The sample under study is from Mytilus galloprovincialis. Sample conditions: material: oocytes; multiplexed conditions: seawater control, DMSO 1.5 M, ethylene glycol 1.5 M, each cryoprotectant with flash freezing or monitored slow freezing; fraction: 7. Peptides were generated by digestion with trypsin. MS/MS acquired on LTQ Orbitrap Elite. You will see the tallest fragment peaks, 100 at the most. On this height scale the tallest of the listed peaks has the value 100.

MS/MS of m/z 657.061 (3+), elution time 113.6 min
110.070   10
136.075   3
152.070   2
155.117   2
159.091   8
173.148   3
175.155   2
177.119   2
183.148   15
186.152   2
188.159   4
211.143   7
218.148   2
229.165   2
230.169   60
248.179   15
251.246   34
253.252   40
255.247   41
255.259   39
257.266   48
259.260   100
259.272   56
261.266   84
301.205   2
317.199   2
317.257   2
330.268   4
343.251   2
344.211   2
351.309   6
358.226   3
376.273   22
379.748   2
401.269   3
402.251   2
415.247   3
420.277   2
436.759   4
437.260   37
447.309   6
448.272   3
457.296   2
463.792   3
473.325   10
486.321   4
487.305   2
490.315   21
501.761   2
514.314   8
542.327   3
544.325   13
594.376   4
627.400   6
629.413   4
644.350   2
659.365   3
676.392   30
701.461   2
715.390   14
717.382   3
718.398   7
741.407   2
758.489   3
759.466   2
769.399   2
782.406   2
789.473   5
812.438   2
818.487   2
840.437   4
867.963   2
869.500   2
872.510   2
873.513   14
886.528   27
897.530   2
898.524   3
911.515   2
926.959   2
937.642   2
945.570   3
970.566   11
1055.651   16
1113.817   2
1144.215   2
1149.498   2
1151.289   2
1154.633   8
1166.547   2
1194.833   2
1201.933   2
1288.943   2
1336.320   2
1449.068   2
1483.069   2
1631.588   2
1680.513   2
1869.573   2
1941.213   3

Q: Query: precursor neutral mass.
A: 1968.161 Da. Working: subtract the proton mass 1.00728 from the m/z, then multiply by 3.

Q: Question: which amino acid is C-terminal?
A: Lysine, K.

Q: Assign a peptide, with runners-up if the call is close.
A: {"[+229.1629]-NK[+229.1629]GDPIPIWNK[+229.1629]": "99%"}

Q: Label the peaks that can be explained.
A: 159.091 is imm. W, 230.169 is cleaved tag, 344.211 is b1, 376.273 is y1, 379.748 is b3++, 437.260 is b4++, 490.315 is y2, 542.327 is b6++, 659.365 is y3-NH3, 676.392 is y3, 701.461 is b2, 758.489 is b3, 789.473 is y4, 869.500 is y5-NH3, 873.513 is b4, 886.528 is y5, 970.566 is b5

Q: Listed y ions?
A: y1, y2, y3, y4 and y5.